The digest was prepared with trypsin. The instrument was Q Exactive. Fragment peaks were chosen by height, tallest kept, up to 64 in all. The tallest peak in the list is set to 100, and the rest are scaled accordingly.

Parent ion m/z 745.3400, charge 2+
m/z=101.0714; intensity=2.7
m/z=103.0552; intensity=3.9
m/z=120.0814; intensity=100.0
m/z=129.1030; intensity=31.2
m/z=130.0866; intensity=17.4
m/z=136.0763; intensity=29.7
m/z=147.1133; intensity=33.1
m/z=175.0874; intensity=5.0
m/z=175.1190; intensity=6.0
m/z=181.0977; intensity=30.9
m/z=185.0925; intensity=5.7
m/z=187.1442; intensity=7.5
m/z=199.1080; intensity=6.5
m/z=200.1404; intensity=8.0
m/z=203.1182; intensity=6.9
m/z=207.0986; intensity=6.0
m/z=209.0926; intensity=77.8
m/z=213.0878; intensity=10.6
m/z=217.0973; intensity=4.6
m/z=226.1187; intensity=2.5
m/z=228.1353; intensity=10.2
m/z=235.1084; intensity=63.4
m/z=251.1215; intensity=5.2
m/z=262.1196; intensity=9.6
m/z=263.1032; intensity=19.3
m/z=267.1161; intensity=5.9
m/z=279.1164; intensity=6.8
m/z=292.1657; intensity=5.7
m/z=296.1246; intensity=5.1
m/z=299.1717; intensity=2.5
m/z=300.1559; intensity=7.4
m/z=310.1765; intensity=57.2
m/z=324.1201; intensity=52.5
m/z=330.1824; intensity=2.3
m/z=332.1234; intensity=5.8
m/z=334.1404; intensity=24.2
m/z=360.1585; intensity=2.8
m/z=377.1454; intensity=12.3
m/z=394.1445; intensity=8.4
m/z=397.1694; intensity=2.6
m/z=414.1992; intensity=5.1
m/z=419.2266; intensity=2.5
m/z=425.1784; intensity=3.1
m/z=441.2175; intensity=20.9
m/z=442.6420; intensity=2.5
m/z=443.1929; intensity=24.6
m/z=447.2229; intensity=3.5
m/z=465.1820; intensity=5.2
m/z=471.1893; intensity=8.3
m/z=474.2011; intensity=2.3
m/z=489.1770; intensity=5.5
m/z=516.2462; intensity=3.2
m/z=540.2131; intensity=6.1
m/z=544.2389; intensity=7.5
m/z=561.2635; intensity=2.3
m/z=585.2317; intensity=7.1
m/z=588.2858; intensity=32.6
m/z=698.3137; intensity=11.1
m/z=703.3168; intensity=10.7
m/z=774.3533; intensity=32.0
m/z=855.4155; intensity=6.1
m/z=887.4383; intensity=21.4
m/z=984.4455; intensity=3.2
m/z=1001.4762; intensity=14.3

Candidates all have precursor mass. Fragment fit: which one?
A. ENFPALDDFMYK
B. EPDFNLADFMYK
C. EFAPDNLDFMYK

Answer B: EPDFNLADFMYK.

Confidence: very high
Ions assigned: 120.0814 imm(F), 129.1030 y1-H2O, 130.0866 y1-NH3, 136.0763 imm(Y), 147.1133 y1, 185.0925 int(PD-CO), 199.1080 a2, 200.1404 int(NL-CO), 209.0926 b2-H2O, 213.0878 int(PD), 228.1353 int(NL), 235.1084 int(DF-CO), 251.1215 int(FM-CO), 262.1196 int(FN), 263.1032 int(DF), 279.1164 int(FM), 292.1657 y2-H2O, 299.1717 int(NLA), 300.1559 int(LAD), 310.1765 y2, 324.1201 b3-H2O, 334.1404 int(ADF), 360.1585 int(PDF), 377.1454 int(DFN), 394.1445 int(DFM), 414.1992 int(NLAD), 441.2175 y3, 447.2229 int(LADF), 465.1820 int(ADFM), 471.1893 b4-H2O, 474.2011 int(PDFN), 585.2317 b5-H2O, 588.2858 y4, 698.3137 b6-H2O, 703.3168 y5, 774.3533 y6, 887.4383 y7, 984.4455 y8-NH3, 1001.4762 y8